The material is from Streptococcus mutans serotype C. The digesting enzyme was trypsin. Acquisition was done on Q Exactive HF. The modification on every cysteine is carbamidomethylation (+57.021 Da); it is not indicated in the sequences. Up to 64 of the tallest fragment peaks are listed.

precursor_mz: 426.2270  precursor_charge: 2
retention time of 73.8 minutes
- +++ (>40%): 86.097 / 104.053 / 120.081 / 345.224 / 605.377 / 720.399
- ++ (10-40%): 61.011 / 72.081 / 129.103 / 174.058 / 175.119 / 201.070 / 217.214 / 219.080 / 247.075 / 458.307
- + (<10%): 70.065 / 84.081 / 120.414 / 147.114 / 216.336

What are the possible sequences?
MDFLGLR (prob. 0.99)

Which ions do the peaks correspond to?
immonium M 104.053; immonium L/I 86.097; y_5 605.377; immonium F 120.081; y_6 720.399; y_3 345.224; y_4 458.307; b_2 247.075; y_1 175.119; a_2 219.080

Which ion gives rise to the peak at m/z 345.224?
The ion y_3 accounts for m/z 345.224: the last 3 residues (GLR), charge 1+.

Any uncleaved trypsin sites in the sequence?
None were missed.

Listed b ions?
b2.

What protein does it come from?
DNA polymerase III subunit alpha (IGS65_002345, A0AAX1K3L9), residues 489 to 495.